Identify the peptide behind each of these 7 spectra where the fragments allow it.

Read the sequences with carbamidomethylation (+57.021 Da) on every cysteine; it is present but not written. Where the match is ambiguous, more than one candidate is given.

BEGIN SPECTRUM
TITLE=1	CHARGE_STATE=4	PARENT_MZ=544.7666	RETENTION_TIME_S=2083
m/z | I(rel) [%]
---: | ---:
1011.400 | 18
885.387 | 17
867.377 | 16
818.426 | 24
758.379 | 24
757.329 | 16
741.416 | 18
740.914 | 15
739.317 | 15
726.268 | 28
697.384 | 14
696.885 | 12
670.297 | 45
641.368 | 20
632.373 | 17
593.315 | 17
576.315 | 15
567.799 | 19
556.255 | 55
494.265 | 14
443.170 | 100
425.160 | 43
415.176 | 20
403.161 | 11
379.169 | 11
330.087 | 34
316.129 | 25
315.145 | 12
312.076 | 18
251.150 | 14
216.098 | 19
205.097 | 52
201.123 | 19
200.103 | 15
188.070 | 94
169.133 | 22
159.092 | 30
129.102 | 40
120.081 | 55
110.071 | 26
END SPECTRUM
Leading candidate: LHWEDFDVFTKGENVSPR
Probability: 60%
Other candidates: other (prob. 40%)
Observed mass: 2175.037 Da
Explained peaks: 758.379 -> y7 | 494.265 -> y9^2+ | 567.799 -> y10^2+ | 251.150 -> b2 | 110.071 -> imm(H) | 120.081 -> imm(F) | 159.092 -> imm(W)

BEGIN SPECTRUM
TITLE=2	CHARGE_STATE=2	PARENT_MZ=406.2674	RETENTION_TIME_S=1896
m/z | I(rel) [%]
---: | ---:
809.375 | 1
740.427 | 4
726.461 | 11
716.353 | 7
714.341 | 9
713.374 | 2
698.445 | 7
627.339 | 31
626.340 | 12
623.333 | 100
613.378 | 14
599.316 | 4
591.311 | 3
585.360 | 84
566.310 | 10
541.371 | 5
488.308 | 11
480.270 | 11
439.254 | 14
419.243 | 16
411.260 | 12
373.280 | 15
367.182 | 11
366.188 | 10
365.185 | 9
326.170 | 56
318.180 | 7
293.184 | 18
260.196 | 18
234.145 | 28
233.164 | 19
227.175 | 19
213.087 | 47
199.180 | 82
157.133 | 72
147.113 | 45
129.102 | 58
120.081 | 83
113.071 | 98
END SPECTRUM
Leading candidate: ILPDILK
Probability: 99%
Modified residues: none | Elemental formula: C39H70N8O10 | Mass error: -1.5 ppm | Matched intensity: 41% | Bond coverage: 6 of 6 | Protein: Cystathionine beta-synthase (CBS, P35520) | Observed mass: 810.520 Da
Explained peaks: 147.113 -> y1 | 260.196 -> y2 | 373.280 -> y3 | 488.308 -> y4 | 585.360 -> y5 | 293.184 -> y5^2+ | 698.445 -> y6 | 227.175 -> b2 | 439.254 -> b4 | 129.102 -> y1-H2O | 199.180 -> a2 | 411.260 -> a4 | 326.170 -> internal-LPD

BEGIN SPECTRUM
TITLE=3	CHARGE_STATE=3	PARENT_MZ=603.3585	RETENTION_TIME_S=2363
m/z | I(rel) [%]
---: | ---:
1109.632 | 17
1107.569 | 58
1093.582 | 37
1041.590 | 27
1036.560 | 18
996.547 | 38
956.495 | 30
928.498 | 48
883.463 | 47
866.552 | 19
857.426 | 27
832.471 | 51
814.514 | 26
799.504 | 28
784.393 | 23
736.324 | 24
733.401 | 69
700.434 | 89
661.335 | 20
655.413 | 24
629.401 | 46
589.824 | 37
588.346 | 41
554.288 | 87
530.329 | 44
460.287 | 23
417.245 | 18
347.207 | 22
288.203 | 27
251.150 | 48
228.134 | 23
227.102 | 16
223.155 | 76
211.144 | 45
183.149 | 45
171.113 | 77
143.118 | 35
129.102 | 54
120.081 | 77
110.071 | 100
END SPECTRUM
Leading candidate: VAVPLLSSGGQVAVLELR
Probability: 90%
Modified residues: none | Elemental formula: C81H142N22O24 | Mass error: -1.7 ppm | Matched intensity: 22% | Bond coverage: 7 of 17 | Protein: Coronin-7 (CORO7, P57737) | Observed mass: 1807.054 Da
Explained peaks: 288.203 -> y2 | 417.245 -> y3 | 530.329 -> y4 | 629.401 -> y5 | 700.434 -> y6 | 799.504 -> y7 | 171.113 -> b2 | 143.118 -> a2

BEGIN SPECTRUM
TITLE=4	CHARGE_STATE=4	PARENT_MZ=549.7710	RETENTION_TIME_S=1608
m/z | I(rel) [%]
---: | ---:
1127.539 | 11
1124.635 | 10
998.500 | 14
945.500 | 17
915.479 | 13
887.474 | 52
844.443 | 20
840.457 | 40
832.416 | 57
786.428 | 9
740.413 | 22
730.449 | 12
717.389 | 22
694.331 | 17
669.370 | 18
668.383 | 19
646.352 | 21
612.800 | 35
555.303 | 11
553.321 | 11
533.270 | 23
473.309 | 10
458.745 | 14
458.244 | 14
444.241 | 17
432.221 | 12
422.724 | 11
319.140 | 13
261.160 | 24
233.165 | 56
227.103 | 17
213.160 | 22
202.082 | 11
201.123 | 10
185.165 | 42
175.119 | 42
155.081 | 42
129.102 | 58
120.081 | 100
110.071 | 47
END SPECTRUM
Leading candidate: QLEEHMNTGQLAGFSHQIR
Probability: 60%
Other candidates: other (prob. 40%)
Observed mass: 2195.055 Da
Explained peaks: 175.119 -> y1 | 553.321 -> y4 | 844.443 -> y7 | 422.724 -> y7^2+ | 915.479 -> y8 | 458.244 -> y8^2+ | 110.071 -> imm(H) | 120.081 -> imm(F) | 458.745 -> y8^2+ iso1

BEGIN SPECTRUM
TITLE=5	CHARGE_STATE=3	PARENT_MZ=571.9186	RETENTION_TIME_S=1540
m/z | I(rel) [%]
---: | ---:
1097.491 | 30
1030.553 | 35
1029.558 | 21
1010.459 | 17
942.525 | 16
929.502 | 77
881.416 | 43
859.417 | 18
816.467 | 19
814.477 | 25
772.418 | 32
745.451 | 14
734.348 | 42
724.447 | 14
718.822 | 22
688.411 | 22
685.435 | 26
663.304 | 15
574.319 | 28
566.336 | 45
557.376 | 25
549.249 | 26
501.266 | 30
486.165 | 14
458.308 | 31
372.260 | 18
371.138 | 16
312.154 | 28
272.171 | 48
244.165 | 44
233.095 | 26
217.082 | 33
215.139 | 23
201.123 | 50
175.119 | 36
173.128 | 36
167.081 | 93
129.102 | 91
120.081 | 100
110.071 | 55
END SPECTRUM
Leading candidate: EMQDLSEFCSDKPK
Probability: 99%
Modified residues: only the fixed ones | Elemental formula: C71H112N18O27S2 | Mass error: -2.7 ppm | Matched intensity: 38% | Bond coverage: 8 of 13 | Protein: PAT complex subunit CCDC47 (CCDC47, Q96A33) | Observed mass: 1712.734 Da
Explained peaks: 244.165 -> y2 | 372.260 -> y3 | 574.319 -> y5 | 734.348 -> y6 | 881.416 -> y7 | 1010.459 -> y8 | 1097.491 -> y9 | 549.249 -> y9^2+ | 663.304 -> y11^2+ | 129.102 -> y1-H2O | 718.822 -> y12-NH3^2+ | 371.138 -> b3-H2O | 486.165 -> b4-H2O | 233.095 -> a2 | 120.081 -> imm(F)

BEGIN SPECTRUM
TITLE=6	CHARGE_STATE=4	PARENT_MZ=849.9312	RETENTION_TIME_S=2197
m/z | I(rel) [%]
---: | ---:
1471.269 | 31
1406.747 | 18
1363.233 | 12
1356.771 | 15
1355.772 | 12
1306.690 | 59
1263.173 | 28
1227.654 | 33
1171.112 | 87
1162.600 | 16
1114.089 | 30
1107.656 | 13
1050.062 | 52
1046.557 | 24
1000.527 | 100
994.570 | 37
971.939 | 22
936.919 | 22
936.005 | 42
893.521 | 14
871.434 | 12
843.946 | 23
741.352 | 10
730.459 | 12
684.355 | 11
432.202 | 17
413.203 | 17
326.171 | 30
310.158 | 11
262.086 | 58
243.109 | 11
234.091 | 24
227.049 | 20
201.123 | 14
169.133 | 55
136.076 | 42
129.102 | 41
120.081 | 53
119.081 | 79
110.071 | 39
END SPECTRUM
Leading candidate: SRQELEQHSVDTASTSDAVTFITYVQSLKR
Probability: 90%
Modified residues: none | Elemental formula: C145H234N42O52 | Mass error: -0.0 ppm | Matched intensity: 23% | Bond coverage: 8 of 29 | Protein: Cytoplasmic dynein 1 heavy chain 1 (DYNC1H1, Q14204) | Observed mass: 3395.696 Da
Explained peaks: 730.459 -> y6 | 893.521 -> y7 | 994.570 -> y8 | 1107.656 -> y9 | 1355.772 -> y11 | 871.434 -> b7 | 741.352 -> b13^2+ | 971.939 -> b18^2+ | 110.071 -> imm(H) | 120.081 -> imm(F) | 136.076 -> imm(Y) | 1356.771 -> y11 iso1

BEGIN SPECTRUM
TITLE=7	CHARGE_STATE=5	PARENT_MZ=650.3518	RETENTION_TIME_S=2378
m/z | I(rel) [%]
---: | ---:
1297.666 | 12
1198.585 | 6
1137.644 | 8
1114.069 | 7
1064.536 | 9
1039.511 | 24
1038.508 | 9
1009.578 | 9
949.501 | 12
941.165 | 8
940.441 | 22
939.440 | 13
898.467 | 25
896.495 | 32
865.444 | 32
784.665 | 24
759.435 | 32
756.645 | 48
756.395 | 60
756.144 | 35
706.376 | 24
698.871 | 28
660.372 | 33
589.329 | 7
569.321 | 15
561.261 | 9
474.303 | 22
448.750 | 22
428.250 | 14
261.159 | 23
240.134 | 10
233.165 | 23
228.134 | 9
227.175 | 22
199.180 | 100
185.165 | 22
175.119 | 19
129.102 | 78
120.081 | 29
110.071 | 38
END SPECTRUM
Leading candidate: LIAEKVQAERPDTMLGVVCGALHVADVSLR
Probability: 99%
Modified residues: only the fixed ones | Elemental formula: C140H239N41O43S2 | Mass error: +0.3 ppm | Matched intensity: 51% | Bond coverage: 15 of 29 | Protein: Acetyl-CoA carboxylase 1 (ACACA, Q13085) | Observed mass: 3246.723 Da
Explained peaks: 175.119 -> y1 | 474.303 -> y4 | 589.329 -> y5 | 660.372 -> y6 | 759.435 -> y7 | 896.495 -> y8 | 448.750 -> y8^2+ | 1009.578 -> y9 | 1137.644 -> y11 | 569.321 -> y11^2+ | 1297.666 -> y12 | 698.871 -> y13^2+ | 949.501 -> y18^2+ | 865.444 -> y24^3+ | 898.467 -> y25^3+ | 941.165 -> y26^3+ | 227.175 -> b2 | 199.180 -> a2 | 228.134 -> internal-VQ | 428.250 -> internal-AEKV | 110.071 -> imm(H)

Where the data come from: The sample was taken from Homo sapiens. For digestion, trypsin was used. Peptide fragmentation: HCD.